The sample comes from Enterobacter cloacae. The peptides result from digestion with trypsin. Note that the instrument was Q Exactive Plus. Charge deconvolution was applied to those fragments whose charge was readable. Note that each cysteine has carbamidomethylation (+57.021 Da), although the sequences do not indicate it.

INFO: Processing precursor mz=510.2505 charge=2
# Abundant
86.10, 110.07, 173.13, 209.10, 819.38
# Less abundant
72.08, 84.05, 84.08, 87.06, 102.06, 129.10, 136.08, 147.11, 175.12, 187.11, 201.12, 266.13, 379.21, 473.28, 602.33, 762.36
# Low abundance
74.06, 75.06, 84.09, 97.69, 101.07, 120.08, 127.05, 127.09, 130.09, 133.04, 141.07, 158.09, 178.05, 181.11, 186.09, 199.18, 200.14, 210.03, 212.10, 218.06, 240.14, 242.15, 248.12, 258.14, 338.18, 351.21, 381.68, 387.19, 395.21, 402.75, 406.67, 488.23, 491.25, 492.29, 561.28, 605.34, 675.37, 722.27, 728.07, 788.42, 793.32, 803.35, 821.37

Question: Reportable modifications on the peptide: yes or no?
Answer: The answer is no.

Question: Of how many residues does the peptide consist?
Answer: Its length is 9 residues.

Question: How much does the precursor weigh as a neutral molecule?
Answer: 1018.486 Da, the result of (m/z minus 1.00728) times 2.

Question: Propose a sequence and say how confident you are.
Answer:
#1 SLGCEGQIR - high, 99%

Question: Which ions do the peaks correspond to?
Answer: 175.12 = y1 | 473.28 = y4 | 602.33 = y5 | 762.36 = y6 | 381.68 = y6++ | 819.38 = y7 | 201.12 = b2 | 258.14 = b3 | 158.09 = y1-NH3 | 240.14 = b3-H2O | 173.13 = a2 | 218.06 = GC internal | 242.15 = QI internal | 84.05 = imm E-H2O | 86.10 = imm L/I | 101.07 = imm Q | 102.06 = imm E | 133.04 = imm C(cam)

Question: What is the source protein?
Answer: Glycosyltransferase family 4 protein (HWQ14_04170, A0A7H8UKZ5), residues 252 to 260; it is shared, with other genes numbering 5.

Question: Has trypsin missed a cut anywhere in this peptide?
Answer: Missed cleavages: none.